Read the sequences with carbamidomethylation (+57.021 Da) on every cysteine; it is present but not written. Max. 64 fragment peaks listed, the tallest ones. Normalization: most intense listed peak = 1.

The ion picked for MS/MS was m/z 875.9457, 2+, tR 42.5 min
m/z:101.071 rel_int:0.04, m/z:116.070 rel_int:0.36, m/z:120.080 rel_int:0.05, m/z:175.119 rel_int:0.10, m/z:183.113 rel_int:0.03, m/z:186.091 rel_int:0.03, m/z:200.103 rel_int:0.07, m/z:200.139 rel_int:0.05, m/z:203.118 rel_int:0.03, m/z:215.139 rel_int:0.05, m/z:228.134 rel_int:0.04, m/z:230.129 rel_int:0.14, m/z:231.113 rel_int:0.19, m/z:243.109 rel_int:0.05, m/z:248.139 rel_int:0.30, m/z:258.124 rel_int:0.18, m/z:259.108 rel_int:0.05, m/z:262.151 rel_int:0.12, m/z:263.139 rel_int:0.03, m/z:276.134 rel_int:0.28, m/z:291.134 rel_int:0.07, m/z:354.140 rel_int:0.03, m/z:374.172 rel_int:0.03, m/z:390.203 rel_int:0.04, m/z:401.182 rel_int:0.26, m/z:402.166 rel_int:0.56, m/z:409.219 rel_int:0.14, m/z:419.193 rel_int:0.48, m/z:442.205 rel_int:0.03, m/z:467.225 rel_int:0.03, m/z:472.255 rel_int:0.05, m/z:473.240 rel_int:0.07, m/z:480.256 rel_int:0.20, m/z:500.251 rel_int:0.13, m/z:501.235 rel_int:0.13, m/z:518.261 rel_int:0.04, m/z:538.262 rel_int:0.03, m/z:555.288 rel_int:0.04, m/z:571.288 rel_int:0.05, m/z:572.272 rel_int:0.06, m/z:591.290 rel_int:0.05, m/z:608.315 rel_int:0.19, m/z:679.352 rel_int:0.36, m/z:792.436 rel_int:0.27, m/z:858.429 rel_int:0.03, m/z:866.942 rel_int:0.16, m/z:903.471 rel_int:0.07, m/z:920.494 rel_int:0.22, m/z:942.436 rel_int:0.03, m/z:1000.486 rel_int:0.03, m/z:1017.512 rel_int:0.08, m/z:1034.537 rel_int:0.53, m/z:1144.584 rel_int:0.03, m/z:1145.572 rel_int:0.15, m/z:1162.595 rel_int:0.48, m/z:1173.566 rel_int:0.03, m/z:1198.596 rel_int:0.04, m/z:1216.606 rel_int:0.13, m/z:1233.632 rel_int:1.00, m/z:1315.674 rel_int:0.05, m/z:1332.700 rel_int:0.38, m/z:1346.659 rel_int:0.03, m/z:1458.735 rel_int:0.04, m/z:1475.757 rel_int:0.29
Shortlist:
1. QFE(me)VAQNQLAQAFSR	0.90
Precursor error: -1.7 ppm; Bond coverage: 13 of 14; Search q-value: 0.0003; Measured neutral mass: 1749.877 Da; Order not fixed by the main ion series: Q1-F2
Marked peaks: y1 = 175.119, y2 = 262.151, y3 = 409.219, y4 = 480.256, y5 = 608.315, y6 = 679.352, y7 = 792.436, y8 = 920.494, y9 = 1034.537, y10 = 1162.595, y11 = 1233.632, y12 = 1332.700, y13 = 1475.757, b2 = 276.134, b3 = 419.193, b4 = 518.261, y5-NH3 = 591.290, y8-NH3 = 903.471, y9-NH3 = 1017.512, y10-H2O = 1144.584, y10-NH3 = 1145.572, y11-NH3 = 1216.606, y12-NH3 = 1315.674, y13-NH3 = 1458.735, b2-H2O = 258.124, b2-NH3 = 259.108, b3-H2O = 401.182, b3-NH3 = 402.166, b4-H2O = 500.251, b4-NH3 = 501.235, b5-H2O = 571.288, b5-NH3 = 572.272, b8-NH3 = 942.436, a1 = 101.071, a2 = 248.139, p-H2O^2 = 866.942, internal-AQ = 200.103, internal-QN = 243.109, internal-FE(me)-CO = 263.139, internal-FE(me) = 291.134, internal-FE(me)V = 390.203, internal-AQNQ = 442.205, imm F = 120.080

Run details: The sample material stems from Prevotella intermedia ATCC 25611 = DSM 20706. Sample details: strain: ATCC 25611. The enzyme used for digestion was trypsin. Spectra from Orbitrap Fusion Lumos.